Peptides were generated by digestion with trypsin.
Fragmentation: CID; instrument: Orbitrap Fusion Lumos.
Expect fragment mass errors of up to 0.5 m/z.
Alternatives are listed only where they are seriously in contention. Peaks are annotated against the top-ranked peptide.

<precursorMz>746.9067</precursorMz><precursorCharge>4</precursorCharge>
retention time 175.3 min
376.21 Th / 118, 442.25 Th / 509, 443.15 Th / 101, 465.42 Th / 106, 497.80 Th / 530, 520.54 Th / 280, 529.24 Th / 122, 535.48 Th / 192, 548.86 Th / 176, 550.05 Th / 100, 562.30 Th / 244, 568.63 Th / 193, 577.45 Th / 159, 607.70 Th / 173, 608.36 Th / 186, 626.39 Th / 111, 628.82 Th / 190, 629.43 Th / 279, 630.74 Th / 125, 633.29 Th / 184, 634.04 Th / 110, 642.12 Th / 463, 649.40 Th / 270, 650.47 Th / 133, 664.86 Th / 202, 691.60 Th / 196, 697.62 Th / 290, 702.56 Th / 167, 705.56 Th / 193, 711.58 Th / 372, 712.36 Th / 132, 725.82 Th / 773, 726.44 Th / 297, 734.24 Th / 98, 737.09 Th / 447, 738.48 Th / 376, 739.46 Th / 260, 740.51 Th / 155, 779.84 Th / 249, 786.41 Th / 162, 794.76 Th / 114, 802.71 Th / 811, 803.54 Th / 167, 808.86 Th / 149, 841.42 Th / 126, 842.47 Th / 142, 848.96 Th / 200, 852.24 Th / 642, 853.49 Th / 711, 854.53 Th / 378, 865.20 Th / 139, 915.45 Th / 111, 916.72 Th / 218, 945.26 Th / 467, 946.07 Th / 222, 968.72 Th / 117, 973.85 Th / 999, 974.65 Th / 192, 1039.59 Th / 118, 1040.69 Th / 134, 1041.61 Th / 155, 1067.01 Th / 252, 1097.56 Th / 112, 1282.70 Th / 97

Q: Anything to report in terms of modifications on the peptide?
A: Yes: a TMT 6/10/11-plex tag on the N-terminus and a TMT 6/10/11-plex tag on K23.

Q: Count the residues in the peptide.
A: Its length is 23 residues.

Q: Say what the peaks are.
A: y1 (376.21); y2 (562.30); y3 (649.40); y4 (786.41); y5 (915.45); y9^2 (628.82); y11^3 (497.80); y12^2 (802.71); y13^2 (852.24); y14^2 (916.72); y15^2 (945.26); y16^2 (973.85); y17^2 (1067.01); y17^3 (711.58); b2 (442.25); b4 (626.39); b6 (853.49); b7 (1039.59); b10 (1282.70); b11^2 (691.60); b14^2 (865.20); y7-NH3 (1097.56); b4-H2O (608.36); b2 13C (443.15); y3 13C (650.47); b6 13C (854.53)

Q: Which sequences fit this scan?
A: (tmt)-VIPSINWGGEVIPHAAAQEHSWK(tmt)
Confidence in the match: near certain
Competing matches: -

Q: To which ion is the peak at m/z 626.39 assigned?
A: m/z 626.39 is due to b4, that is, the first 4 residues (VIPS), charge 1+.